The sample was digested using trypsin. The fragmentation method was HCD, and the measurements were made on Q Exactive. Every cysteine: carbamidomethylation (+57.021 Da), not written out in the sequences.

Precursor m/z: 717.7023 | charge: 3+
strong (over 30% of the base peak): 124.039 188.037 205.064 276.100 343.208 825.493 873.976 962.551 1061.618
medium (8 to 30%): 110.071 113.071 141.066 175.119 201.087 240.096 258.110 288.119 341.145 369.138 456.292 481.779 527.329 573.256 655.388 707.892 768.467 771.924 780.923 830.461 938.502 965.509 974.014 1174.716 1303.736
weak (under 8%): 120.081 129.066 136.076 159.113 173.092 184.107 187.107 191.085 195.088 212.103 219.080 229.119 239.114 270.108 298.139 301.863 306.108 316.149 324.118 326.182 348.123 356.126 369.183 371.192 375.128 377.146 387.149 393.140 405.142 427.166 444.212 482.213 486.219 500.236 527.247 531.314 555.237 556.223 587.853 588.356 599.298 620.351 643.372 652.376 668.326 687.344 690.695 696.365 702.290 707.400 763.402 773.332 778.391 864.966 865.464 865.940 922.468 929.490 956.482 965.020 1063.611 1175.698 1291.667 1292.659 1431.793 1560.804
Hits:
1. GM(ox)AESVEQEIVHGLQALPAR (near certain)
Precursor error: +2.8 ppm
Explained intensity: 71%
Cleavages seen: 17 of 19
Stretches of unproven order: G1-M2, P18-A19
Annotated peaks:
| m/z | ion |
|---|---|
| 205.06 | b2 |
| 962.55 | y9 |
| 825.49 | y8 |
| 1061.62 | y10 |
| 343.21 | y3 |
| 276.10 | b3 |
| 873.98 | y16++ |
| 780.92 | y14++ |
| 974.01 | y18++ |
| 481.78 | y9++ |
| 141.07 | b2-CH4SO |
| 655.39 | y6 |
| 707.89 | y13-NH3++ |
| 527.33 | y5 |
| 110.07 | imm. H |
| 175.12 | y1 |
| 258.11 | EQ internal |
| 771.92 | y14-H2O++ |
| 938.50 | y17++ |
| 830.46 | y15++ |
| 456.29 | y4 |
| 201.09 | AE internal |
| 341.15 | b4-CH4SO |
| 240.10 | EQ-H2O internal |
| 288.12 | AES internal |
| 768.47 | y7 |
| 1303.74 | y12 |
| 369.14 | EQE-H2O internal |
| 965.51 | y18-NH3++ |
| 159.11 | SV-CO internal |
| 326.18 | y3-NH3 |
| 173.09 | AE-CO internal |
| 652.38 | y12++ |
| 405.14 | b4 |
| 387.15 | EQE internal |
| 707.40 | y13-H2O++ |
| 929.49 | y17-H2O++ |
| 270.11 | AES-H2O internal |
| 212.10 | b3-CH4SO |
| 588.36 | y11++ 13C |
| 531.31 | y10++ |
| 1431.79 | y13 |
| 587.85 | y11++ |
| 187.11 | SV internal |
| 371.19 | QEI internal |
| 865.46 | y16-NH3++ |
| 195.09 | HG internal |
| 696.37 | precursor-CH4SO+++ |
| 377.15 | a4 |
| 298.14 | ESV-H2O internal |
| 527.25 | b6-CH4SO |
| 229.12 | VE internal |
| 486.22 | VEQE internal |
| 348.12 | M(ox)AE internal |
| 500.24 | EQEI internal |
| 219.08 | M(ox)A internal |
| 316.15 | ESV internal |
| 864.97 | y16-H2O++ |
| 643.37 | y12-H2O++ |
| 191.09 | M(ox)A-CO internal |